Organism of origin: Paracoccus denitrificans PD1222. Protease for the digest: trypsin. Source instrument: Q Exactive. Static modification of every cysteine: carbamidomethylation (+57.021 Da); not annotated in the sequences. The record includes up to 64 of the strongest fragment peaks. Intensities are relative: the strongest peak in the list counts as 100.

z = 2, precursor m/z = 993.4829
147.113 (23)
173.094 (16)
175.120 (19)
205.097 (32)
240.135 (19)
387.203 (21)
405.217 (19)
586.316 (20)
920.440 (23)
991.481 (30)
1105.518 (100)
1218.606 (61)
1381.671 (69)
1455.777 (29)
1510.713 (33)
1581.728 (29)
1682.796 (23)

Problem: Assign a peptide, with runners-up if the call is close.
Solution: FGVTAEYLNACEELEIK
Reliability: near certain, 99%

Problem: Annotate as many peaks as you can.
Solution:
| m/z | ion |
|---|---|
| 147.113 | y1 |
| 920.440 | y7 |
| 991.481 | y8 |
| 1105.518 | y9 |
| 1218.606 | y10 |
| 1381.671 | y11 |
| 1510.713 | y12 |
| 1682.796 | y14 |
| 205.097 | b2 |
| 405.217 | b4 |
| 387.203 | b4-H2O |
| 173.094 | internal TA |

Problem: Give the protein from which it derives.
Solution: Glutamate synthase [NADPH] large chain (Pden_0488, A1AZA6), residues 948 to 964.

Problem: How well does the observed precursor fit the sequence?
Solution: Theoretical m/z 993.4799; mass error +3.0 ppm.

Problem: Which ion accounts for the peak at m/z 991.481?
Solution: mz=991.481; ion=y8; description=the last 8 residues (ACEELEIK), charge 1+